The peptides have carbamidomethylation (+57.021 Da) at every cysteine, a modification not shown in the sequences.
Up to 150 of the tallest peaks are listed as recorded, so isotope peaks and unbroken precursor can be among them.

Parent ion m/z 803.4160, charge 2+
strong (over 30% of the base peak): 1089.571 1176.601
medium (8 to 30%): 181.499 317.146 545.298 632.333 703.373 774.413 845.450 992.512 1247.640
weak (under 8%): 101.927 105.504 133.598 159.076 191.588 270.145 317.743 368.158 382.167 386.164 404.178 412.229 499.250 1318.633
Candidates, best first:
* ISSAASPFAAASPVSSR (prob. 99%)
Elemental formula: C69H112N20O24 | Calculated mass: 1604.8158 Da | Precursor mass error: +1.0 ppm | Intensity explained: 84% | Taxon: Toxoplasma gondii | Precursor neutral mass: 1604.817 Da
Explained peaks: 159.076 -> int SA, 270.145 -> b3-H2O, 317.146 -> int SSAA, 499.250 -> b6-H2O, 545.298 -> y5, 632.333 -> y6, 703.373 -> y7, 774.413 -> y8, 845.450 -> y9, 992.512 -> y10, 1089.571 -> y11, 1176.601 -> y12, 1247.640 -> y13

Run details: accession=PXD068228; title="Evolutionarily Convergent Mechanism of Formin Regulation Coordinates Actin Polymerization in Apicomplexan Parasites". Sample source (organism): Toxoplasma gondii ME49. Peptides were produced with trypsin as the protease. Measurements were performed with Orbitrap Eclipse as the instrument.